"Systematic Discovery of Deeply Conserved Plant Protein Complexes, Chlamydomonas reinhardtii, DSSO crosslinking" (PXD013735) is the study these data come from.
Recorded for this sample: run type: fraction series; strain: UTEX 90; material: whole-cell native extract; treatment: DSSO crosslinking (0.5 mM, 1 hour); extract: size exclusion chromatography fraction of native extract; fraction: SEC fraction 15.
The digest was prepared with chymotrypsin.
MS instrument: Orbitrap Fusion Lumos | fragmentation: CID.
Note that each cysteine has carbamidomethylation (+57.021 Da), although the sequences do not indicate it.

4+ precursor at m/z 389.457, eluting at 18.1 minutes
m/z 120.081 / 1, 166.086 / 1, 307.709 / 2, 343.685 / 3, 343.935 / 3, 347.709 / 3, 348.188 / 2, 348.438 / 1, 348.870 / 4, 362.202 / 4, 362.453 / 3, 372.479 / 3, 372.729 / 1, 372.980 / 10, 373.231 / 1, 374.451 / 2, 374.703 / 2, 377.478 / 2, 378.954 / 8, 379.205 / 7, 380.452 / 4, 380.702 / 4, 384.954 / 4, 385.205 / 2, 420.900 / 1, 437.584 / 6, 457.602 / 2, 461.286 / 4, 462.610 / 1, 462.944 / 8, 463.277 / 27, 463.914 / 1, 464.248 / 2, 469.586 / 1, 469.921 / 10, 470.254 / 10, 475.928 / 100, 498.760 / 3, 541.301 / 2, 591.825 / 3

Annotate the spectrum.
y1 +F (166.086), y7++ (461.286), y8++ +C (541.301), y9++ +T (591.825), y10+++ +K (437.584), y11+++ +D (475.928), b11+++ (463.914), precursor-H2O++++ (384.954), precursor-NH3++++ (385.205), F immonium (120.081), b11+++ isotope (464.248)

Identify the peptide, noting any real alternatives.
#1 (ac)-SDKTCTIRTRKF, probability 98%